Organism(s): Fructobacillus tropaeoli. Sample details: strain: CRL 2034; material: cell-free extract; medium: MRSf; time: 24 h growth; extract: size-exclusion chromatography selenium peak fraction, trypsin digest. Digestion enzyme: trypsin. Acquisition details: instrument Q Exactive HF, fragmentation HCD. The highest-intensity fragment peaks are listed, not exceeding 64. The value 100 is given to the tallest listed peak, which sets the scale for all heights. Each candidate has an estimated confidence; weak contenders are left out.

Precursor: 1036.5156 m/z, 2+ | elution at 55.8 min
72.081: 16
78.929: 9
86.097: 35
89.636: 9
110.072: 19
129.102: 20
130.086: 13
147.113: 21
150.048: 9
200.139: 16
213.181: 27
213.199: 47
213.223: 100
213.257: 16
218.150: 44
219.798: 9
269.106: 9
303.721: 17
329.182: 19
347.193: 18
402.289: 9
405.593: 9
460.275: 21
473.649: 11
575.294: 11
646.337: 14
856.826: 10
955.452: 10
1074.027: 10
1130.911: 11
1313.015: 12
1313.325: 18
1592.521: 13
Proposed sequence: QGISMHMQTLVEAADLEAK, probable, 90%
Explained intensity: 42%; Backbone bonds with an ion: 6 of 18; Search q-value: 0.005
Ion assignments: y1+ at 147.113, y2+ at 218.150, y3+ at 347.193, y4+ at 460.275, y5+ at 575.294, y6+ at 646.337, y1-H2O+ at 129.102, y1-NH3+ at 130.086, y2-H2O+ at 200.139, y3-H2O+ at 329.182, immonium V at 72.081, immonium L/I at 86.097, immonium H at 110.072